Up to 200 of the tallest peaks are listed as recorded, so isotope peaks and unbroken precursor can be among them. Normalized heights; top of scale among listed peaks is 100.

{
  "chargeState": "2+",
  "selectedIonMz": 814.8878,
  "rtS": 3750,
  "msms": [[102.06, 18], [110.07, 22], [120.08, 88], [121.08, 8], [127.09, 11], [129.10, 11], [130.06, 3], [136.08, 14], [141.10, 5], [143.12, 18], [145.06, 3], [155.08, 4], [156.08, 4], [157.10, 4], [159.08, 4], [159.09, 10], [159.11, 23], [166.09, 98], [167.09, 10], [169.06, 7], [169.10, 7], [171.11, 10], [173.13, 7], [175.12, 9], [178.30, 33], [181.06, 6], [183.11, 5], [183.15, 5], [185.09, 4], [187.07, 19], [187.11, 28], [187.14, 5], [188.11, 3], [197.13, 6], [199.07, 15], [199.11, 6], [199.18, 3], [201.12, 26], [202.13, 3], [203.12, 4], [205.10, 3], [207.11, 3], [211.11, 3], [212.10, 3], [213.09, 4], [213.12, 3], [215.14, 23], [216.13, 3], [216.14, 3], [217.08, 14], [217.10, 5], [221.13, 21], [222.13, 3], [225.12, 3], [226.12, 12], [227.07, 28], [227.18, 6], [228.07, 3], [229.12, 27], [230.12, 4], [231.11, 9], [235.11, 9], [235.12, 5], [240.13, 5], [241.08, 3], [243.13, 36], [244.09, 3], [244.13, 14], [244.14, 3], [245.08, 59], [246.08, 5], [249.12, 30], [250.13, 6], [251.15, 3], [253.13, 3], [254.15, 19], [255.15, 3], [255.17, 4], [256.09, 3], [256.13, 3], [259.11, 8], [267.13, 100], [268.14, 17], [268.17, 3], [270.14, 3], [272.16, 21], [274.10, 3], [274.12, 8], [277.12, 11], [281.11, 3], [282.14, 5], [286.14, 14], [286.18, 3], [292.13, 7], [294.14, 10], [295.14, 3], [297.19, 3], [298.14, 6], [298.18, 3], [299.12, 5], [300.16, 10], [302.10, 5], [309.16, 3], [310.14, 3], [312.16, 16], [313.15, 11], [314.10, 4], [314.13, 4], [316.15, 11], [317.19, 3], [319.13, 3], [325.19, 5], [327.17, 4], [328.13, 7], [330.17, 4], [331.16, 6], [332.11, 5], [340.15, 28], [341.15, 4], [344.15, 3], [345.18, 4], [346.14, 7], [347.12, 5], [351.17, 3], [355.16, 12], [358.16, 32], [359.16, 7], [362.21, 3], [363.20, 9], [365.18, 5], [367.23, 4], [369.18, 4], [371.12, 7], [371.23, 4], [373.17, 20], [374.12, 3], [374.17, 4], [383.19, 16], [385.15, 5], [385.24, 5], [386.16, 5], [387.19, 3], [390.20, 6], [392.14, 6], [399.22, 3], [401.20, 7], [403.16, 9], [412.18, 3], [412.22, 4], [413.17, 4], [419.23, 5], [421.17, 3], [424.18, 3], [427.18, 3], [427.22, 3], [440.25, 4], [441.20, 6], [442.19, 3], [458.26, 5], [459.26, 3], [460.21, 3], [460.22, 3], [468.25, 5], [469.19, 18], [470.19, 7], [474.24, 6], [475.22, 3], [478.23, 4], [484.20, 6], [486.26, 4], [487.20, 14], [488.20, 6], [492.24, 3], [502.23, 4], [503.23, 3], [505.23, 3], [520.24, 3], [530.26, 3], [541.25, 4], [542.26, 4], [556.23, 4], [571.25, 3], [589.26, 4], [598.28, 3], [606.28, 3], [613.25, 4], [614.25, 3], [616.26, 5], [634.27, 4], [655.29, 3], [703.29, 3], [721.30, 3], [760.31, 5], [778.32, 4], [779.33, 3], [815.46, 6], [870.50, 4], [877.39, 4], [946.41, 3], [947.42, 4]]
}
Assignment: EDLEFSGVSVEGITF, probability 0.90
Cleavages seen: 9 of 14
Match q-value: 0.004
Peptide ends: one end was not made by the enzyme
Assignments: a(1) = 102.06; imm F = 120.08; imm F iso1 = 121.08; y(1) = 166.09; y(1) iso1 = 167.09; a(2) = 217.08; int. SGV-H2O = 226.12; b(2)-H2O = 227.07; b(2)-H2O iso1 = 228.07; int. SGV = 244.13; b(2) = 245.08; b(2) iso1 = 246.08; y(2)-H2O = 249.12; y(2)-H2O iso1 = 250.13; int. GIT-H2O = 254.15; int. GIT-H2O iso1 = 255.15; y(2) = 267.13; y(2) iso1 = 268.14; int. VSV-H2O = 268.17; int. GIT = 272.16; int. FSG-H2O = 274.12; int. EGI-H2O = 282.14; int. VEG = 286.14; int. VSV = 286.18; int. FSG = 292.13; int. SVE-H2O = 298.14; int. EGI = 300.16; int. SVE = 316.15; a(3) = 330.17; int. SGVS = 331.16; b(3)-H2O = 340.15; b(3)-H2O iso1 = 341.15; b(3) = 358.16; b(3) iso1 = 359.16; y(3)-H2O = 362.21; int. SVEG = 373.17; int. SVEG iso1 = 374.17; int. LEF = 390.20; int. VEGI = 399.22; int. EGIT = 401.20; y(4)-H2O = 419.23; int. EFSG = 421.17; b(4)-H2O = 469.19; b(4)-H2O iso1 = 470.19; b(4) = 487.20; b(4) iso1 = 488.20; int. DLEF = 505.23; a(5) = 606.28; b(5)-H2O = 616.26; b(5) = 634.27; b(6)-H2O = 703.29; b(6) = 721.30; b(7)-H2O = 760.31; b(7) = 778.32; b(7) iso1 = 779.33; b(8) = 877.39; b(9)-H2O = 946.41

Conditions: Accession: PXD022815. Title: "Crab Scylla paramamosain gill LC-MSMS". The biological material was derived from Scylla paramamosain. The digest was prepared with trypsin. The spectra come from Orbitrap Fusion Lumos, and fragmentation was by HCD.